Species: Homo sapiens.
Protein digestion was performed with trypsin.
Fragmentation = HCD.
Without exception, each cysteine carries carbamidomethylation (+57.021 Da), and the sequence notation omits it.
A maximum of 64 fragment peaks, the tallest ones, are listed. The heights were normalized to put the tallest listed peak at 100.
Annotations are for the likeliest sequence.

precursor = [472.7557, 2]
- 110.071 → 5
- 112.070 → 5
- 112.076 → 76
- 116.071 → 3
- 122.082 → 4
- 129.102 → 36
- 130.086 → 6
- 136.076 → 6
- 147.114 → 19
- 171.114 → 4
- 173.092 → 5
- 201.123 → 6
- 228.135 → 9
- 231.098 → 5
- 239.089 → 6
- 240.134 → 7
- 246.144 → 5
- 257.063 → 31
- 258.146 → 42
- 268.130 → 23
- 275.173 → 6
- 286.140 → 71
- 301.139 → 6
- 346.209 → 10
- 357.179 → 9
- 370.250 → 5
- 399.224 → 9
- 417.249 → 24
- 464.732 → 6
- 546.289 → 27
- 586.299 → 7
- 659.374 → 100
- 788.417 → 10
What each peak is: 659.374 -> y6; 286.140 -> b2; 258.146 -> a2; 129.102 -> a1; 546.289 -> y5; 417.249 -> y4; 268.130 -> b2-H2O; 147.114 -> y1; 346.209 -> y3; 788.417 -> y7; 399.224 -> b3; 130.086 -> y1-NH3; 275.173 -> y2
Leading candidate: (+43.01)-LELEAAQK
Estimated confidence: very high
Cleavages seen: 7 of 7; Precursor neutral mass: 943.497 Da; Order not shown by the fragments: none